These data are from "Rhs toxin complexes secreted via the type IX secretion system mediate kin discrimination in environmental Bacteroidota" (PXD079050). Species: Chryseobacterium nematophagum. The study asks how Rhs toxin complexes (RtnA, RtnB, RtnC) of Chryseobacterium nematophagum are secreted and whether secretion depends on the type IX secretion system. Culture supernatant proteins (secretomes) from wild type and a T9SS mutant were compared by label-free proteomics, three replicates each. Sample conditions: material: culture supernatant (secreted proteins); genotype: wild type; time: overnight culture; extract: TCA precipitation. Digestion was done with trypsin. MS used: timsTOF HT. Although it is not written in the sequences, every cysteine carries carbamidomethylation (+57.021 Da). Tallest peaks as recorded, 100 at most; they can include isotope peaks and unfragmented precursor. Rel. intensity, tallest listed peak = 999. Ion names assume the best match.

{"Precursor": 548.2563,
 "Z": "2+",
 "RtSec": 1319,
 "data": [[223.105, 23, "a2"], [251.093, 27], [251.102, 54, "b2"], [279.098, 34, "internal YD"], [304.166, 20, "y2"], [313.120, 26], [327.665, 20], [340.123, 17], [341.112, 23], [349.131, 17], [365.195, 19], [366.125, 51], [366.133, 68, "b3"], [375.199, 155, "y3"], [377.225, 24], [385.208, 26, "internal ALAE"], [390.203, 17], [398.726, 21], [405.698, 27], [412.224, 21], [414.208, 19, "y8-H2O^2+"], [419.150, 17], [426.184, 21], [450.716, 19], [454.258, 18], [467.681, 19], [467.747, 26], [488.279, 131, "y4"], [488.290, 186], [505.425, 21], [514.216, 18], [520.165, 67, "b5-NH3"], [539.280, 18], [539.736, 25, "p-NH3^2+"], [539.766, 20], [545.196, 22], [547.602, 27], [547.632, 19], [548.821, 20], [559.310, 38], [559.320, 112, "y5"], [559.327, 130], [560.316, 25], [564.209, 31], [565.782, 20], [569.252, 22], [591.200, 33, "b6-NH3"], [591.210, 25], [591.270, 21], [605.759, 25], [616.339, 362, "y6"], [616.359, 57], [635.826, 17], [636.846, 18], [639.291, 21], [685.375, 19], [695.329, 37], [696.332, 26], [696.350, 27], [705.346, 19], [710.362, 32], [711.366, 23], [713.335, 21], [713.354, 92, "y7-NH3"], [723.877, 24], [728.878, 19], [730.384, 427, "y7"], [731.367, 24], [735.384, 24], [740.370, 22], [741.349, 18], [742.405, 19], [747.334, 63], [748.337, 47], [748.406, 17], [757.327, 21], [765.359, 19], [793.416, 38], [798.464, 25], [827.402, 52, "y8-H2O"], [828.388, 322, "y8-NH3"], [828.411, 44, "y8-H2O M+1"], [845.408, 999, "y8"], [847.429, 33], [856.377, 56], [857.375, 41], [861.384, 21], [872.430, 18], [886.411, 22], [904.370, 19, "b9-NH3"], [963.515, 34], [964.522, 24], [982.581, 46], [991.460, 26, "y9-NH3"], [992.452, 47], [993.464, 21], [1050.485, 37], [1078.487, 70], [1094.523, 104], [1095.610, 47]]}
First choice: SYDNGALAER
Confidence in the match: secure, 99%
Alternatives: n/a
Mods: none; Calculated mass: 1094.4993 Da; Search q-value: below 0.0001; Organism: Chryseobacterium nematophagum; Observed mass: 1094.498 Da; Stretches of unproven order: S1-Y2, E9-R10